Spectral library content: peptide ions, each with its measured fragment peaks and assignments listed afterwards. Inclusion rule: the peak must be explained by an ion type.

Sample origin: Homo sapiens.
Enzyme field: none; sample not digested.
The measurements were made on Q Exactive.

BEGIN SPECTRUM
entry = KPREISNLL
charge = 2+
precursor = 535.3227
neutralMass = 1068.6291
132.102;65 y1
200.140;15 int NL-CO
202.083;13 int SN
228.135;14 int NL
245.186;79 y2
315.168;15 int ISN
356.212;15 b6++
404.227;42 b7-H2O++
460.770;33 b8-H2O++
526.320;57 precursor-H2O++
583.322;16 int PREIS
624.382;49 b5
693.404;52 b6-H2O
697.361;53 int PREISN
711.410;32 b6
797.466;33 a7
808.433;330 b7-NH3
825.457;999 b7
844.493;15 y7
910.548;620 a8
921.518;122 b8-NH3
924.520;46 y8-NH3
938.542;729 b8
941.541;186 y8
END SPECTRUM
Confidence: 0.99